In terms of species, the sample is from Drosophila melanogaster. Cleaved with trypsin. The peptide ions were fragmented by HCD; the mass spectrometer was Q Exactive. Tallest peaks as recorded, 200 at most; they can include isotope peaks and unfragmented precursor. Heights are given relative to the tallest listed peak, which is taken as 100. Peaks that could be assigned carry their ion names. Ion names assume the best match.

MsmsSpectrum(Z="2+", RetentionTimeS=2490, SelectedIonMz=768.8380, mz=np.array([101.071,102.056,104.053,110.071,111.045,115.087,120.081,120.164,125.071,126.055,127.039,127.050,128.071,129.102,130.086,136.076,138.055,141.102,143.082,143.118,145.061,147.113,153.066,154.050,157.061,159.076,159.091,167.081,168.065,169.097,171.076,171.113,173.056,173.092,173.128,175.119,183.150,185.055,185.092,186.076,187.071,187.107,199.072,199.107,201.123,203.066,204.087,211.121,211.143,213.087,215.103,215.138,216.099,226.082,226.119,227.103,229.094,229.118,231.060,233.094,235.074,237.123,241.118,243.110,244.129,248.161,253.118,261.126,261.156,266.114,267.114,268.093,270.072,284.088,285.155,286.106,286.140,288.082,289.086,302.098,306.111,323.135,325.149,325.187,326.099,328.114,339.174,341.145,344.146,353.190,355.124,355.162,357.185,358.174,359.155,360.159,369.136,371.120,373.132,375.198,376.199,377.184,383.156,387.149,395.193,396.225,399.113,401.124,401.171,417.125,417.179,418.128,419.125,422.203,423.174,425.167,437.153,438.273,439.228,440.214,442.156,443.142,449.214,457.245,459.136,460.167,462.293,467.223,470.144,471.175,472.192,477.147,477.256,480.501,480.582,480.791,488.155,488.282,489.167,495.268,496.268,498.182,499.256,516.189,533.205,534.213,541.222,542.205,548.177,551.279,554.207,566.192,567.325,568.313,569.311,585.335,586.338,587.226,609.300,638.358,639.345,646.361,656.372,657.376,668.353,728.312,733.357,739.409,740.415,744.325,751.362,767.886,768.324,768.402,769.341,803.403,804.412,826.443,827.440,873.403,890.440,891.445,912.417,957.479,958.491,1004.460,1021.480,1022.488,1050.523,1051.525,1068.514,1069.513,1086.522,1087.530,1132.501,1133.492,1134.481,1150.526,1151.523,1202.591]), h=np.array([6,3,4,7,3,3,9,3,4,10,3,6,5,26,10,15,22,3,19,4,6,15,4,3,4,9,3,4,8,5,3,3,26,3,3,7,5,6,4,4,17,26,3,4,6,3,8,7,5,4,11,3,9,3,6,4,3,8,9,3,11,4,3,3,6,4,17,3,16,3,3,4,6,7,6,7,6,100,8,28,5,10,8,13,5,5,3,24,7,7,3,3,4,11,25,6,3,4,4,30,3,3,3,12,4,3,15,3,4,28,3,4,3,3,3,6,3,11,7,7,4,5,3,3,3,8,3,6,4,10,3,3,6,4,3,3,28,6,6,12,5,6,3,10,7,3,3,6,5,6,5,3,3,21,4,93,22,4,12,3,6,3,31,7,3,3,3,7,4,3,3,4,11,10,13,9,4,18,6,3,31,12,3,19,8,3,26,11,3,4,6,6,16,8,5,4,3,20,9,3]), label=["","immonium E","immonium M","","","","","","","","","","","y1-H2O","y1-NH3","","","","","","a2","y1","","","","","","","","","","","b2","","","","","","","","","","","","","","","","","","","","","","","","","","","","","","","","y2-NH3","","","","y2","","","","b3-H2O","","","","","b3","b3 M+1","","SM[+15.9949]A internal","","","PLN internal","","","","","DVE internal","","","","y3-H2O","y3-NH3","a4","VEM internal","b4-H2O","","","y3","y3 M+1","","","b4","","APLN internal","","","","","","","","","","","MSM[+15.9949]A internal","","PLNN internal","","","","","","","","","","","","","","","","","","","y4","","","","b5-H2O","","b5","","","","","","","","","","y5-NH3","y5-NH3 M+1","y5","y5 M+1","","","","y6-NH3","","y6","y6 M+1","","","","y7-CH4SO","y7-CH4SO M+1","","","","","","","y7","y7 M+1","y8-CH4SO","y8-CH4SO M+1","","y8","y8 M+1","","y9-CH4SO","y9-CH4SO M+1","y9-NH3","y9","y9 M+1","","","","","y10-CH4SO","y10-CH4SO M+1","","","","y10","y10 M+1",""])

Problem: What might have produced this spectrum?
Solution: GDDVEMSM[+15.9949]APLNNK
Chance of being right: 0.99
Could also be: n/a

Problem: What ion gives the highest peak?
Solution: At m/z 288.082: b3, corresponding to the first 3 residues (GDD), charge 1+.

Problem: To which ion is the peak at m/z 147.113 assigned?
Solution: Peak m/z 147.113 -> y1: the last residue (K), charge 1+.

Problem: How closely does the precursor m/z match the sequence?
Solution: Calculated m/z: 768.8371; error: +1.2 ppm.

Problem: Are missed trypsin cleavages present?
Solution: No, none.